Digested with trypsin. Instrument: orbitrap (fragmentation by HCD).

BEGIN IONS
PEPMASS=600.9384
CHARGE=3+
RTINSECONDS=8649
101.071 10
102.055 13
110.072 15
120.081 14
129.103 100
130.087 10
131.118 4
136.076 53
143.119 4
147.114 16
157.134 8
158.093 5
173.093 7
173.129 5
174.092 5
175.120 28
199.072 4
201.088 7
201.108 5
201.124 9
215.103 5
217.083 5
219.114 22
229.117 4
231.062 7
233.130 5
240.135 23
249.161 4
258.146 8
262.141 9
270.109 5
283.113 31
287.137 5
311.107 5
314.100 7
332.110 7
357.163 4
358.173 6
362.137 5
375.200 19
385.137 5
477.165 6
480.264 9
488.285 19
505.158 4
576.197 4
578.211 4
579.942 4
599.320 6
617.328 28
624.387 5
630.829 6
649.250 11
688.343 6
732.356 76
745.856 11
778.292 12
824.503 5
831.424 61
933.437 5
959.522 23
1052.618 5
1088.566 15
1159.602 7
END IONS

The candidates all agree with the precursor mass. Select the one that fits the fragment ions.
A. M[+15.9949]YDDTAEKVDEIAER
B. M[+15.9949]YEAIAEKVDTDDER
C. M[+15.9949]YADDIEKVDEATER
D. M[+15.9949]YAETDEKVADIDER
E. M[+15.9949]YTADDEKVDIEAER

It is A, M[+15.9949]YDDTAEKVDEIAER.

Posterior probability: 99%
Assignments:
ion	m/z
y6	732.36
y7	831.42
Imm-Y	136.08
a2	283.11
y1	175.12
y5	617.33
y8	959.52
internal-EK-H2O	240.14
y4	488.29
y3	375.20
y9	1088.57
Imm-E	102.06
b7-CH4SO	778.29
y13++	745.86
b6-CH4SO	649.25
y8++	480.26
internal-EK	258.15
y10	1159.60
internal-TA	173.09
internal-DDT	332.11
internal-AE	201.09
internal-DDT-H2O	314.10
internal-DD	231.06
b4-CH4SO	477.17
y11++	630.83
y5-H2O	599.32
y12++	688.34
y3-NH3	358.17
internal-DT	217.08
internal-VD	215.10
y1-NH3	158.09
y2-NH3	287.14
b2	311.11
b3-CH4SO	362.14
b5-CH4SO	578.21
internal-DT-H2O	199.07